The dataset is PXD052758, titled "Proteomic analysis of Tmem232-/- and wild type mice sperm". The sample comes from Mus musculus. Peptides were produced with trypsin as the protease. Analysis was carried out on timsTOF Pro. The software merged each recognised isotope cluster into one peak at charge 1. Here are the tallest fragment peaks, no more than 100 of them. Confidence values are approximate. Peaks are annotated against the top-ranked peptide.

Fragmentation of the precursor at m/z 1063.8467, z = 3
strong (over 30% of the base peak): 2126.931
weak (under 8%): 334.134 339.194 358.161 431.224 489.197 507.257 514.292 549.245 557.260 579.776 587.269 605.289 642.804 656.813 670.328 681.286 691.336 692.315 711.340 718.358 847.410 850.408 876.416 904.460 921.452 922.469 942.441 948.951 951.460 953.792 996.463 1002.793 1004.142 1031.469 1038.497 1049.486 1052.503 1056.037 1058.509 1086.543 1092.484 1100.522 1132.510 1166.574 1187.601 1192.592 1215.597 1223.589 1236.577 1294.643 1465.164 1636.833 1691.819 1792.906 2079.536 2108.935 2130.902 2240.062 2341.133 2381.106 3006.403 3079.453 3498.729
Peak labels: 922.469 y8, 1294.643 y11 +EKD, 691.336 y12^2 +S, 2240.062 y20, 2341.133 y21 +T, 1236.577 y22^2 +M, 605.289 b6, 579.776 b11^2, 904.460 y8-H2O, 942.441 y17-NH3^2, 1691.819 b16-H2O
Hits:
1. LAFGESLMTHAMTFTAVSEKDNQEGTFVK | 90%
Theoretical neutral mass: 3188.5158 Da | Error: +0.8 ppm | Cleavages seen: 8 of 28 | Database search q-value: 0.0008 | From protein: Bleomycin hydrolase (Blmh, Q8R016) | Residues: 363-391 | Taxon: Mus musculus | Observed mass: 3188.518 Da | Residues whose order the peaks leave open: L1-S6, H10-A11, M12-V17, E19-D21, N22-K29